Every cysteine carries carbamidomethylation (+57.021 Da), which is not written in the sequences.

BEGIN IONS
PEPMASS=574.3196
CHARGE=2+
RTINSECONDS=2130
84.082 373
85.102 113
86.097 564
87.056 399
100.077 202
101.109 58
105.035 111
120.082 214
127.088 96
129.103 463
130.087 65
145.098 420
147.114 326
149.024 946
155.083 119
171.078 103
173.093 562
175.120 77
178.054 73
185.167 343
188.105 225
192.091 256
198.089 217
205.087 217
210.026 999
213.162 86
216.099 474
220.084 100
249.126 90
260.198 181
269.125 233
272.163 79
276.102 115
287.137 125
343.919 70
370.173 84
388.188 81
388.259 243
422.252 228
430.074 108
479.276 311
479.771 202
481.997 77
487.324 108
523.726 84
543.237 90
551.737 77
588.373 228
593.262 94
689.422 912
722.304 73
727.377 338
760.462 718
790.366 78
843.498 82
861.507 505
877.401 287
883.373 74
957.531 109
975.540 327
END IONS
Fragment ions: 147.114 y1, 260.198 y2, 388.259 y3, 487.324 y4, 588.373 y5, 689.422 y6, 760.462 y7, 861.507 y8, 975.540 y9, 173.093 b2, 287.137 b3, 388.188 b4, 129.103 y1-H2O, 130.087 y1-NH3, 843.498 y8-H2O, 422.252 y8-H2O++, 957.531 y9-H2O, 479.276 y9-H2O++, 479.771 y9-NH3++, 155.083 b2-H2O, 269.125 b3-H2O, 370.173 b4-H2O, 543.237 b6-NH3, 145.098 a2, 188.105 int TN-CO, 198.089 int TN-H2O, 216.099 int TN, 84.082 immonium K-NH3, 86.097 immonium L/I, 87.056 immonium N, 101.109 immonium K
Best match: ATNTATTVQLK (almost certain)
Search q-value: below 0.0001
Residues whose order the peaks leave open: A1-T2

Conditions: Protease used: trypsin. Instrument for these spectra: Q Exactive.